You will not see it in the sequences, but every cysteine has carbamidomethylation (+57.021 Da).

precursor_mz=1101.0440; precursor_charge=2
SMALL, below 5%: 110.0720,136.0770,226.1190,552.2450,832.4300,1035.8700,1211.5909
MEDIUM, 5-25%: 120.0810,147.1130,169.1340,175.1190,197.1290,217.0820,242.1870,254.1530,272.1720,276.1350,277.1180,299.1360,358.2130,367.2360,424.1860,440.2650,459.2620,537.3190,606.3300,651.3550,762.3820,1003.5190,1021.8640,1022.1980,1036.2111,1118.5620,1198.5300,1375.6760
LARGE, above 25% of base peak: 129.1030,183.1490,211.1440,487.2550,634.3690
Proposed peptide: LKPIFEFQPGNES[Phospho]PPPAPR
Confidence: 0.99
Monoisotopic mass: 2200.0718 Da | Error: +0.7 ppm | Bonds covered: 7 of 18 | Observed mass: 2200.073 Da
Peak identities: 634.37 is y6+, 487.26 is internal PIFE, 120.08 is immonium F, 358.21 is internal PIF, 272.17 is y2+, 175.12 is y1+, 762.38 is internal PIFEFQ, 1198.53 is y11+, 537.32 is y5+, 424.19 is internal FEF, 1375.68 is y13-H3PO4+, 440.27 is y4+, 242.19 is b2+, 832.43 is y8-H3PO4+, 552.25 is internal FEFQ

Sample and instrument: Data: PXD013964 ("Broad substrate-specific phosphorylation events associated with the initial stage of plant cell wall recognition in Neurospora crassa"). The sample comes from Neurospora crassa. Sample conditions: strain: FGSC 2489; genotype: wild type; medium: Vogel's salts, pre-grown on 2% sucrose; treatment: D-xylose; dose: 2 mM; time: 2 minute; extract: IMAC phosphopeptide enrichment. For digestion, trypsin was used. Analysis was carried out on Q Exactive.